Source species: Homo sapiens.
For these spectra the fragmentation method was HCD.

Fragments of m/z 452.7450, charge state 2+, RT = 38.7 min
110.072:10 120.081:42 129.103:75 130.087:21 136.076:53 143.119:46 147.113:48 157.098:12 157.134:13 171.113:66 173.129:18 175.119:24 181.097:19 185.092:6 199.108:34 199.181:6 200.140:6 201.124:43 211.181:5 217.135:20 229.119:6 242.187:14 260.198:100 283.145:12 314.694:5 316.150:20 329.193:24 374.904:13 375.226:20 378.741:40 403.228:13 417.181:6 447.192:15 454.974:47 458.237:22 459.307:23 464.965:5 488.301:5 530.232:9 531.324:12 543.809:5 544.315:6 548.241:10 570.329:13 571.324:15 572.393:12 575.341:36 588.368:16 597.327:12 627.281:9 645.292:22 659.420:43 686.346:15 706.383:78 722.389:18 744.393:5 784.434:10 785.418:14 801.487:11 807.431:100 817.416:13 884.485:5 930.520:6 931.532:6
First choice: PTMSIDLK, near certain, 99%
Formula: C39H69N9O13S | Precursor mass error: +2.1 ppm | Protein: MAX gene-associated protein (MGA, Q8IWI9) | Position in protein: 739-746 | Stretches of unproven order: none
Fragment assignments: {"807.431": "y7", "260.198": "y2", "706.383": "y6", "129.103": "y1-H2O", "171.113": "a2", "147.113": "y1", "575.341": "y5", "199.108": "b2", "645.292": "b6", "130.087": "y1-NH3", "375.226": "y3", "316.150": "int. SID", "181.097": "b2-H2O", "447.192": "int. MSID", "242.187": "y2-H2O", "627.281": "b6-H2O", "417.181": "b4"}